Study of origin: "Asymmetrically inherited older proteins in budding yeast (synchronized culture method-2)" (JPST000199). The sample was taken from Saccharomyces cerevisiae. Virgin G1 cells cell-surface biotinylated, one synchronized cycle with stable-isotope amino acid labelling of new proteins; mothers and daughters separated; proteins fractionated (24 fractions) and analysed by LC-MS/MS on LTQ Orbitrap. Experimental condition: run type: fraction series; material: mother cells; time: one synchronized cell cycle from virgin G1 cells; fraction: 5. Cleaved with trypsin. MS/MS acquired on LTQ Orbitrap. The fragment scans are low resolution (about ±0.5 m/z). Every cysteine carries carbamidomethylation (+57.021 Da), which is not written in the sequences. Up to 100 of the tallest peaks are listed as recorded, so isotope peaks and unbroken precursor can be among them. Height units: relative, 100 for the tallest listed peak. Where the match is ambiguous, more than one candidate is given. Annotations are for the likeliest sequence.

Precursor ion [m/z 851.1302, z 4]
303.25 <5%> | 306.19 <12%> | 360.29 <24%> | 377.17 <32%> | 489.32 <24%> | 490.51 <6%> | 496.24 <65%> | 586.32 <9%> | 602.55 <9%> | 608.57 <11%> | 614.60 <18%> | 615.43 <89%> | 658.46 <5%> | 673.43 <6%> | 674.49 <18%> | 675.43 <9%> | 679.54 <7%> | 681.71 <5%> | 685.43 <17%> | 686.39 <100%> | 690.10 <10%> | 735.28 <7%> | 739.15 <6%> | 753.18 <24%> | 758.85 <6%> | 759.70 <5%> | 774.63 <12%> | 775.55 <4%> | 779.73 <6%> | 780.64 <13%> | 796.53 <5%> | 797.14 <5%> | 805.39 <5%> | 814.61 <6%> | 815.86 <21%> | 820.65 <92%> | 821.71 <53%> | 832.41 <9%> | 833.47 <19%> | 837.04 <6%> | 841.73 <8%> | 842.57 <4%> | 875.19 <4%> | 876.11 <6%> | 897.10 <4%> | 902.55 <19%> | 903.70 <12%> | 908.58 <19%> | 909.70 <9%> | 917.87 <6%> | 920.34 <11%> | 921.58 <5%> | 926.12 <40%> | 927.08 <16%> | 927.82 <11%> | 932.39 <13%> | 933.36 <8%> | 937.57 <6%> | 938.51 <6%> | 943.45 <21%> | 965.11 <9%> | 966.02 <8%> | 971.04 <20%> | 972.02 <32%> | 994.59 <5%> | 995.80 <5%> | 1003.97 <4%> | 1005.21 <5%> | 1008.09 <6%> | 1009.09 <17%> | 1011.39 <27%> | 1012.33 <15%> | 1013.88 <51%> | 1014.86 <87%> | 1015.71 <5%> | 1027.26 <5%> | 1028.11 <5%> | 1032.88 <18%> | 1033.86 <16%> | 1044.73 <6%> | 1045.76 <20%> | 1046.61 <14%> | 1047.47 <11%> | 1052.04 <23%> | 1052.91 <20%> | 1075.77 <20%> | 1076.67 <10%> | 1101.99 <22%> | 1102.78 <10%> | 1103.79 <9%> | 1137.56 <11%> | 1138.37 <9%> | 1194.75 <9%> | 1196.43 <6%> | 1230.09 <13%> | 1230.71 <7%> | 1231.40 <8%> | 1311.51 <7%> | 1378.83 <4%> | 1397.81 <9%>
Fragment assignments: y6+ (608.57) | y7+ (679.54) | y20+++ (690.10) | y8+ (780.64) | b22+++ (820.65) | b25+++ (932.39) | y9+ (943.45) | y10+ (1014.86) | y10+ iso1 (1015.71) | b18++ (1045.76) | b19++ (1101.99) | b20++ (1137.56) | b21++ (1194.75) | b22++ (1230.09) | b23++ (1311.51) | b25++ (1397.81)
Top hit: SVVSCDIECHFHNDTGCAIANAYTALEGGAR(+6) (85%); or anything else (15%)
Chemical formula: C134[13C]6H215N43O50S3
Monoisotopic mass: 3400.4966 Da
Precursor error: -1.5 ppm
Bond coverage: 9 of 30
Observed mass: 3400.492 Da
Order taken from the database: S1-F11, H12-A18, L26-R31